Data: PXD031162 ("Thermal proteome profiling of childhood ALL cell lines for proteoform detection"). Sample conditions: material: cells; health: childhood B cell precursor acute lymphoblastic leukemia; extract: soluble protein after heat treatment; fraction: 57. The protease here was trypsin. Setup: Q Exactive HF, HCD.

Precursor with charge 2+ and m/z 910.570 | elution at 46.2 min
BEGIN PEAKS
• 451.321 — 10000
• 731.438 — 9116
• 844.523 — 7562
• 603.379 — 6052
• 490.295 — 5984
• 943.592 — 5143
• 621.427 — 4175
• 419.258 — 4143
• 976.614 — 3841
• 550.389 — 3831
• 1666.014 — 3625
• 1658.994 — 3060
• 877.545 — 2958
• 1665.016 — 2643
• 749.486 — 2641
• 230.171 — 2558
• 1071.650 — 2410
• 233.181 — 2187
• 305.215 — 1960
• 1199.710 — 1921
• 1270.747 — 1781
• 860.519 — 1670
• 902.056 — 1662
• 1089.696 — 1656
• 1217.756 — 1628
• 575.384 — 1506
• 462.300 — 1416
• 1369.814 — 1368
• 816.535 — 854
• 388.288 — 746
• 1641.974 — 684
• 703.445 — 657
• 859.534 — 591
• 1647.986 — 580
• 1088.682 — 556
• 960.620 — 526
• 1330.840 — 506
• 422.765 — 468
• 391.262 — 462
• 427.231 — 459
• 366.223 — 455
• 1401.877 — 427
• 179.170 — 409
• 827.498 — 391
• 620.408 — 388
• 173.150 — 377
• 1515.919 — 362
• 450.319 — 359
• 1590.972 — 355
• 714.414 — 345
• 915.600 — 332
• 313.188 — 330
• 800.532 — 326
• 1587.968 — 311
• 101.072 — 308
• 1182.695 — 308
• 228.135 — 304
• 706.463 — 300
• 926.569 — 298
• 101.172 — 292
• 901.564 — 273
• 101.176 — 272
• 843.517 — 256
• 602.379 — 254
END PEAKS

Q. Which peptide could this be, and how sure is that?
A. (+304.21)-NAIQIVQQAVK(+304.21)
Probability: 99%

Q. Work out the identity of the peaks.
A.
- 101.072: Imm-Q
- 228.135: int(VQ)
- 305.215: cleaved tag
- 313.188: int(AIQ)
- 391.262: a1
- 419.258: b1
- 427.231: int(VQQA)
- 451.321: y1
- 462.300: a2
- 490.295: b2
- 550.389: y2
- 575.384: a3
- 603.379: b3
- 621.427: y3
- 703.445: a4
- 714.414: b4-NH3
- 731.438: b4
- 749.486: y4
- 827.498: b5-NH3
- 844.523: b5
- 860.519: y5-NH3
- 877.545: y5
- 901.564: precursor-H2O 2+
- 902.056: precursor-NH3 2+
- 915.600: a6
- 926.569: b6-NH3
- 943.592: b6
- 976.614: y6
- 1071.650: b7
- 1089.696: y7
- 1199.710: b8
- 1217.756: y8
- 1270.747: b9
- 1330.840: y9
- 1369.814: b10
- 1401.877: y10

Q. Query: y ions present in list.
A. y1, y2, y3, y4, y5, y6, y7, y8, y9 and y10.